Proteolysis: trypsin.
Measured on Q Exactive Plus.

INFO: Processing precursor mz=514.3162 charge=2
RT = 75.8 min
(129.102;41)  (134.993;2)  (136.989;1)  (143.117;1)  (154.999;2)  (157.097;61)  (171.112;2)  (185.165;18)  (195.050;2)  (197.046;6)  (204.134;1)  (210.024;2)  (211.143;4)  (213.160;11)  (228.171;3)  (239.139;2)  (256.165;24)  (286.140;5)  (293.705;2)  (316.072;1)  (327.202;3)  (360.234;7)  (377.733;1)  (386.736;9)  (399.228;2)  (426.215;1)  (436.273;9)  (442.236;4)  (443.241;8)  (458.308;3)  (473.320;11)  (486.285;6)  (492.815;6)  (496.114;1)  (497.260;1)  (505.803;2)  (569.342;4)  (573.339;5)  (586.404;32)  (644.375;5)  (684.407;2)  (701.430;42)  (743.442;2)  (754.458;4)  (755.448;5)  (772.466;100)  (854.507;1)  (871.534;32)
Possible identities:
  (+43.01)-LVADLIRGK	75%
Precursor neutral mass: 1026.618 Da
Interpreted peaks: 129.102 a1 | 143.117 internal-VA-CO | 157.097 b1 | 171.112 internal-VA | 204.134 y2 | 228.171 a2 | 256.165 b2 | 286.140 internal-VAD | 293.705 y5 2+ | 327.202 b3 | 360.234 y3 | 377.733 y7-H2O 2+ | 386.736 y7 2+ | 436.273 y8 2+ | 473.320 y4 | 505.803 precursor-NH3 2+ | 586.404 y5 | 684.407 y6-NH3 | 701.430 y6 | 754.458 y7-H2O | 772.466 y7 | 854.507 y8-NH3 | 871.534 y8